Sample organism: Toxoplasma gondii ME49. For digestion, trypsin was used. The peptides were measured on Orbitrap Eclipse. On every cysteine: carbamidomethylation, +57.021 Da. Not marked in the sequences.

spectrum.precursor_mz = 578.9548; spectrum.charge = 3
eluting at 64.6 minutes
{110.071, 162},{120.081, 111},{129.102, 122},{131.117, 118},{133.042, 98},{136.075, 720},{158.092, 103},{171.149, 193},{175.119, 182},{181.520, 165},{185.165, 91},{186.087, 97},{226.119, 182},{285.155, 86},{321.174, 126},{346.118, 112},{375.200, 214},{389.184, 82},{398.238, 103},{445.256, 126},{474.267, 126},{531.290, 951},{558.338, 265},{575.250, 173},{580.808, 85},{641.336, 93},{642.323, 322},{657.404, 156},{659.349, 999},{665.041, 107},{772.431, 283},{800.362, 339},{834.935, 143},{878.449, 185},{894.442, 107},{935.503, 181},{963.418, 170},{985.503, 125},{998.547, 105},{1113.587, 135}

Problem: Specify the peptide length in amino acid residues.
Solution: A total of 15 residues.

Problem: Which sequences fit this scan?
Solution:
- VSVCEPQYLQGVAER	99%

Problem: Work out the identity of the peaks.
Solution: y1 +R (175.12), y3 +AE (375.20), y4 +V (474.27), y5 +G (531.29), y6 +Q (659.35), y7 +L (772.43), y8 +Y (935.50), y10^2 +PQ (580.81), b5 (575.25), b7 +PQ (800.36), b8 +Y (963.42), y1-NH3 (158.09), y6-H2O (641.34), y6-NH3 (642.32), y6-H2O^2 (321.17), int(QG) (186.09), int(PQ) (226.12), int(QGV) (285.16), int(PQY) (389.18), int(LQGV) (398.24), imm C(cam) (133.04), imm Y (136.08)

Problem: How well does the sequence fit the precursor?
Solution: Taking 578.9542 as the calculated m/z, the error equals +1.1 ppm.

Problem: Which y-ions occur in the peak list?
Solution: y1, y3, y4, y5, y6, y7, y8 and y10.